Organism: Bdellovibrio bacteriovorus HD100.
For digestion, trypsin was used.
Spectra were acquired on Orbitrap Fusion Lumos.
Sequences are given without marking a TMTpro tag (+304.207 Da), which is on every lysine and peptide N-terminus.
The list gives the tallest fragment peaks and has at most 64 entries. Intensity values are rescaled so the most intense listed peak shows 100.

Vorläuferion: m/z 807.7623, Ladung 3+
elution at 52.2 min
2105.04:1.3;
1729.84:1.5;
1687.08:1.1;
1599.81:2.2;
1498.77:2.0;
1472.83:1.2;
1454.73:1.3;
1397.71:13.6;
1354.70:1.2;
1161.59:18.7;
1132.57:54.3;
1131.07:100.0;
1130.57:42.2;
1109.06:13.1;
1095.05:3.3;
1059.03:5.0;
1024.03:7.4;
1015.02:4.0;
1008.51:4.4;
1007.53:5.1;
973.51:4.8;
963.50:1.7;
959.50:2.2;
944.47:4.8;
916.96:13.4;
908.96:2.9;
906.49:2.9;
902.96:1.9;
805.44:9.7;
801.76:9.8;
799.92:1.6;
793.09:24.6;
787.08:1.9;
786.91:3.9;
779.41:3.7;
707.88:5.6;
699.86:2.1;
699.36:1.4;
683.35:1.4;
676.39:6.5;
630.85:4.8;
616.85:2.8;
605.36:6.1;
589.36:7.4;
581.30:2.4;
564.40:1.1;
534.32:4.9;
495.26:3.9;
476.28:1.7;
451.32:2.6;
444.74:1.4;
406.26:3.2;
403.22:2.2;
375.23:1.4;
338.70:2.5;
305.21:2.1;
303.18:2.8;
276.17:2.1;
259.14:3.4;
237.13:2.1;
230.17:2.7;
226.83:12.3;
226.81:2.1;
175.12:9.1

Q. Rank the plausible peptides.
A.
- TQAAETTPRPTMNELTVTR 0.99

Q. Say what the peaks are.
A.
* 175.12 = y1
* 276.17 = y2
* 375.23 = y3
* 476.28 = y4
* 589.36 = y5
* 963.50 = y8
* 1161.59 = y10
* 581.30 = y10++
* 707.88 = y12++
* 908.96 = y16++
* 944.47 = y17++
* 1008.51 = y18++
* 406.26 = b1
* 534.32 = b2
* 605.36 = b3
* 676.39 = b4
* 805.44 = b5
* 906.49 = b6
* 1007.53 = b7
* 630.85 = b9++
* 916.96 = b14++
* 973.51 = b15++
* 1024.03 = b16++
* 259.14 = y2-NH3
* 1397.71 = y12-NH3
* 699.36 = y12-NH3++
* 1498.77 = y13-NH3
* 1599.81 = y14-NH3
* 799.92 = y14-H2O++
* 786.91 = b12-NH3++
* 1015.02 = b16-H2O++
* 801.76 = p-H2O+++
* 305.21 = intact tag
* 699.86 = y12-NH3++ 13C

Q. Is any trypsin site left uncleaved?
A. No missed cleavages.

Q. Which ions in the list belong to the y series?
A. y1, y2, y3, y4, y5, y8, y10, y12, y16, y17 and y18.